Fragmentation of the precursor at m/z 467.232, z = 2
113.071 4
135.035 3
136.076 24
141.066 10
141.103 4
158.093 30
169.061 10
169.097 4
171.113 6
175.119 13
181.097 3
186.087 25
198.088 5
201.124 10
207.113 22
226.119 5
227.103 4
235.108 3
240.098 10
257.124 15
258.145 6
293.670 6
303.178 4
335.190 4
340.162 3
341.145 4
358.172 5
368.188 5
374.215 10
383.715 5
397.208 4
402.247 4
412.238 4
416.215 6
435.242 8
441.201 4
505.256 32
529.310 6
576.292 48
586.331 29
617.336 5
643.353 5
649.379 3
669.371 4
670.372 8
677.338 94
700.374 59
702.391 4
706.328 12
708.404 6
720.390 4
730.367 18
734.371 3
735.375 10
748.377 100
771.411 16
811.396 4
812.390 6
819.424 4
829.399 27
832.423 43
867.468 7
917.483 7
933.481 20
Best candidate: NAATAMAQR (0.99)
Modified residues: none; Formula: C36H64N14O13S; Monoisotopic mass: 932.4498 Da; Protein's organism: Homo sapiens; Precursor neutral mass: 932.449 Da; Order taken from the database: N1-A2
Annotation:
mz,ion
748.377,y7
677.338,y6
576.292,y5
505.256,y4
158.093,a2
186.087,b2
730.367,y7-H2O
257.124,b3
175.119,y1
169.061,b2-NH3
240.098,b3-NH3
374.215,y3
358.172,b4
303.178,y2
341.145,b4-NH3
340.162,b4-H2O

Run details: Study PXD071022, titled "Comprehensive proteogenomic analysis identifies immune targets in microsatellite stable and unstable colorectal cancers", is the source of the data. In terms of species, the sample is from Homo sapiens. Conditions of this sample: material: primary tumor tissue (colon); clinical group: colorectal adenocarcinoma; extract: HLA class I peptides (W6/32 immunoprecipitation). Protease treatment was omitted before the peptides were measured. The mass spectrometer used for acquisition was Orbitrap Ascend.